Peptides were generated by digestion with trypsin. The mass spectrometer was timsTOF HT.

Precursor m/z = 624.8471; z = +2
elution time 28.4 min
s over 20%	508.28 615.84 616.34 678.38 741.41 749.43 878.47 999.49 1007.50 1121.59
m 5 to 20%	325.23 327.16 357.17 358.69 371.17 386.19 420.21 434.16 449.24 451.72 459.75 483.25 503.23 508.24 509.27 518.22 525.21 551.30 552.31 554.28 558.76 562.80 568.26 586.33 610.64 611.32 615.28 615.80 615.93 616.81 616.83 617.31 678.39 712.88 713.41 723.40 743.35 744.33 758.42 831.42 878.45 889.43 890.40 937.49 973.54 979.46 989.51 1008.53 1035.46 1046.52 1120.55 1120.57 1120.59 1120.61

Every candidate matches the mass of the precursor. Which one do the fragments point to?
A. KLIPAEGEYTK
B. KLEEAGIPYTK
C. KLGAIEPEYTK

Best fit: B
Ion matches (b and y): 2 for A, 7 for B and 2 for C.

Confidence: 99%
Fragment ions: 483.25 -> b4-NH3 | 508.28 -> y4 | 554.28 -> b5-NH3 | 615.84 -> parent-H2O^2+ | 616.34 -> parent-NH3^2+ | 678.38 -> y6 | 723.40 -> b7-H2O | 741.41 -> b7 | 749.43 -> y7 | 878.47 -> y8 | 989.51 -> y9-H2O | 1007.50 -> y9 | 1120.59 -> y10